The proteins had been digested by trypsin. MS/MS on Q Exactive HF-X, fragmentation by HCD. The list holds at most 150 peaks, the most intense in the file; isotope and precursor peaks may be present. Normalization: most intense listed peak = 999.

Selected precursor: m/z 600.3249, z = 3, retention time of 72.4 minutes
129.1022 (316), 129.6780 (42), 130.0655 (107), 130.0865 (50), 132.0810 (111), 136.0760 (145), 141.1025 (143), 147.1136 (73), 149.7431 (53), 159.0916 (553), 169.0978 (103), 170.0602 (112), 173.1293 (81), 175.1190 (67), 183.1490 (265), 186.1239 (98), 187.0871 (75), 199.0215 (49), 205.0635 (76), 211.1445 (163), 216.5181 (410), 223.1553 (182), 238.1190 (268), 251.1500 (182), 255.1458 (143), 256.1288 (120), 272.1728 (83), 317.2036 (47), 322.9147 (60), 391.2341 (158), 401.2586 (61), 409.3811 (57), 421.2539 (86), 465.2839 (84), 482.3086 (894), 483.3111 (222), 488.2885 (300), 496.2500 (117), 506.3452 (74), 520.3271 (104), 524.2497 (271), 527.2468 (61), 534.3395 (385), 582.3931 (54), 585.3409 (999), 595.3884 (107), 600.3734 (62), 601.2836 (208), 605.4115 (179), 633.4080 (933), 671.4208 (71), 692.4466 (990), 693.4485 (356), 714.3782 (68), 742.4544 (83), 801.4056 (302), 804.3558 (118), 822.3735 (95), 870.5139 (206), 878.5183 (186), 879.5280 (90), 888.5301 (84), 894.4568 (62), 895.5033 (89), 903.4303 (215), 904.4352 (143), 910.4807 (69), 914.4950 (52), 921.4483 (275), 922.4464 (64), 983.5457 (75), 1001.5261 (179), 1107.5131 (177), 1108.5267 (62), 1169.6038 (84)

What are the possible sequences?
GSELHPNSVWPLPLPR (near certain, 99%)

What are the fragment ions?
mz,ion
159.0916,immonium W
175.1190,y1
255.1458,y2-NH3
272.1728,y2
465.2839,y4-NH3
482.3086,y4
483.3111,y4 M+1
496.2500,a5
524.2497,b5
595.3884,y5
692.4466,y6
693.4485,y6 M+1
804.3558,b8-H2O
822.3735,b8
878.5183,y7
879.5280,y7 M+1
903.4303,b9-H2O
904.4352,b9-H2O M+1
921.4483,b9
922.4464,b9 M+1
1107.5131,b10

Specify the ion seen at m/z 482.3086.
Identity of m/z 482.3086: y4 - the last 4 residues (PLPR), charge 1+.

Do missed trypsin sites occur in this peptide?
Missed cleavages: none.